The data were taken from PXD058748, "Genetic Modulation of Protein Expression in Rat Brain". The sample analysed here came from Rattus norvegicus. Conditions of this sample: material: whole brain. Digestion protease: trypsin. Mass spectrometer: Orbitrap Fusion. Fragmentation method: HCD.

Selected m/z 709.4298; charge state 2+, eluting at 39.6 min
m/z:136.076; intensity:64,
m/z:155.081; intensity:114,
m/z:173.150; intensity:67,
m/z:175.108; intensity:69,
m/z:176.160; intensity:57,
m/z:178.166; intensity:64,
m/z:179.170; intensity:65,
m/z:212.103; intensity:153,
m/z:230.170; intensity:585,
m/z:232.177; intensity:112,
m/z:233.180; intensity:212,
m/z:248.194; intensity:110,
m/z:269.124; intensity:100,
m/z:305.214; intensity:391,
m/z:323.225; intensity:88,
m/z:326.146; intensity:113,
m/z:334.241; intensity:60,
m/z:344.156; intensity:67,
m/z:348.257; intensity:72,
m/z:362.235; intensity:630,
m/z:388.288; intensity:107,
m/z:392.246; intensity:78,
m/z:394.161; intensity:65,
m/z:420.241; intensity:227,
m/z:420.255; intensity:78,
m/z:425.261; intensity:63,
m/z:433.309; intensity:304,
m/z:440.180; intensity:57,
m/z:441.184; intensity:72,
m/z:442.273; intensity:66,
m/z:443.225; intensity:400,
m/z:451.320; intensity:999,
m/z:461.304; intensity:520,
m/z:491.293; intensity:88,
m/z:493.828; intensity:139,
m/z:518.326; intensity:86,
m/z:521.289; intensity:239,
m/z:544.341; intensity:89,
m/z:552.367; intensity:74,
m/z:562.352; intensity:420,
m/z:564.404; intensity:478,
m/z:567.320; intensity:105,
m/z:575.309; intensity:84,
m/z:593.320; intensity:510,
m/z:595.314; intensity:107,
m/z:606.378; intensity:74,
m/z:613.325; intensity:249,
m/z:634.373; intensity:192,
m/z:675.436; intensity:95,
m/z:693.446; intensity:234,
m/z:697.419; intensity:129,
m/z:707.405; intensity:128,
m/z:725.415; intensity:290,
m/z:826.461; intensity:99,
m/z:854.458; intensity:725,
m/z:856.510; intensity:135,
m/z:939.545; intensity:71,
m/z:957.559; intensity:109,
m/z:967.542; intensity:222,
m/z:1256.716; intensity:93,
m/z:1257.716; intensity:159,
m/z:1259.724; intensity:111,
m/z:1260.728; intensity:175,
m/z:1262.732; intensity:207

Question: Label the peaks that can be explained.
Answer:
451.320 → y1
564.404 → y2
693.446 → y3
856.510 → y4
957.559 → y5
362.235 → b1
461.304 → b2
562.352 → b3
725.415 → b4
854.458 → b5
967.542 → b6
675.436 → y3-H2O
420.241 → y4-NH3 2+
939.545 → y5-H2O
544.341 → b3-H2O
707.405 → b4-H2O
334.241 → a1
433.309 → a2
697.419 → a4
826.461 → a5
394.161 → TYE internal
136.076 → immonium Y
305.214 → tag ion

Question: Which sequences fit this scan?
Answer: (+304.21)-GVTYEIK(+304.21)
Assignment confidence: confident, 99%

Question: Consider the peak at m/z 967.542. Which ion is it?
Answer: m/z 967.542 is labelled b6, which refers to the first 6 residues (GVTYEI), charge 1+.

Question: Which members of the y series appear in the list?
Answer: y1, y2, y3, y4 and y5.

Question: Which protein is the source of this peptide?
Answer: Roundabout guidance receptor 2 (Robo2, A0ABK0LCL0), residues 705 to 711.